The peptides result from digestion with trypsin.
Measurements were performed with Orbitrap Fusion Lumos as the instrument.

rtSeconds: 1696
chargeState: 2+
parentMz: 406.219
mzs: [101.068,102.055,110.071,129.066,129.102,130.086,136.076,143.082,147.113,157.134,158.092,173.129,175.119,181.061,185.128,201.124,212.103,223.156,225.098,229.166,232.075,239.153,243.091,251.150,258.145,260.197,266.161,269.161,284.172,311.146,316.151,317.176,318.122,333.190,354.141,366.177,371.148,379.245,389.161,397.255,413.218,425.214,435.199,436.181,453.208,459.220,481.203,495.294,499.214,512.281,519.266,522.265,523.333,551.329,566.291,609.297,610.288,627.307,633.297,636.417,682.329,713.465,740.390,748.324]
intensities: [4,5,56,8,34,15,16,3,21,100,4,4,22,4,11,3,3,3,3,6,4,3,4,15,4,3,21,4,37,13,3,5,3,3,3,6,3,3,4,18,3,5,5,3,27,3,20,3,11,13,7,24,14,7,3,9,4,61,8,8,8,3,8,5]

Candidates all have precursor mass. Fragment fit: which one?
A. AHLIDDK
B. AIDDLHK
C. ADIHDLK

B, AIDDLHK.

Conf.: very high, 99%
Peak labels: 110.07 -> imm(H); 129.10 -> y1-H2O; 130.09 -> y1-NH3; 147.11 -> y1; 157.13 -> a2; 185.13 -> b2; 223.16 -> internal-LH-CO; 251.15 -> internal-LH; 266.16 -> y2-H2O; 284.17 -> y2; 366.18 -> internal-DLH; 379.25 -> y3-H2O; 397.26 -> y3; 481.20 -> internal-DDLH; 512.28 -> y4; 609.30 -> y5-H2O; 610.29 -> y5-NH3; 627.31 -> y5; 740.39 -> y6